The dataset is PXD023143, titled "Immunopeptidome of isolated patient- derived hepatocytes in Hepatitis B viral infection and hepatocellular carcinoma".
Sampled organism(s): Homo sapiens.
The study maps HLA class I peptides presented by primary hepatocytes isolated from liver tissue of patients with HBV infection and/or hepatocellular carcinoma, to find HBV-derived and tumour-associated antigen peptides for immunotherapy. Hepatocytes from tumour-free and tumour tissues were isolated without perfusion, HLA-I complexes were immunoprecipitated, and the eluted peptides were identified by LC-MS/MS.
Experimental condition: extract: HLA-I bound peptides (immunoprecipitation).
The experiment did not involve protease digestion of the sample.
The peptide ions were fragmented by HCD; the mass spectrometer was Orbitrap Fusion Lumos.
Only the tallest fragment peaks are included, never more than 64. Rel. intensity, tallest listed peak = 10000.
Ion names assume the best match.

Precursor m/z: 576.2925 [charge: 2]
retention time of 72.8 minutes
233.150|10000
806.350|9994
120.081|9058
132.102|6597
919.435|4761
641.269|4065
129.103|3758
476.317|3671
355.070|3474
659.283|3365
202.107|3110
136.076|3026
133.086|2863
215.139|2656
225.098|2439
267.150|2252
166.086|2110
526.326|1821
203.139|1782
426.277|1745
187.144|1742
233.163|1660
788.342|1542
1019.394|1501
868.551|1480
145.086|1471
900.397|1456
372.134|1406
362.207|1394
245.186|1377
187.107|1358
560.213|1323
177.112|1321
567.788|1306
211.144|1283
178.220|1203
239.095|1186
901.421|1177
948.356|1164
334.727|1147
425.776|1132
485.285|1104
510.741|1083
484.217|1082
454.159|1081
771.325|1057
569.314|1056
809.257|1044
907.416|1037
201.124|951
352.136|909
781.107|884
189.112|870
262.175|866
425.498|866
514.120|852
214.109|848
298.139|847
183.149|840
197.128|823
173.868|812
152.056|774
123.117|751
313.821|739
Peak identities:
mz,ion
120.081,imm F
132.102,y1+
201.124,int(TV)
215.139,y2-H2O+
225.098,b2+
233.150,y2+
362.207,int(FLT)
372.134,b3+
510.741,b9++
560.213,b5+
641.269,b6-H2O+
659.283,b6+
788.342,b7-H2O+
806.350,b7+
901.421,b8-H2O+
919.435,b8+
Interpretation: SHM(ox)STVFLTL (99%)
Mods: oxidation on M3
Molecular formula: C51H82N12O16S
Precursor error: +1.0 ppm
Intensity explained: 47%
Bonds covered: 7 of 9
Organism: Homo sapiens
Order taken from the database: S1-H2, S4-T5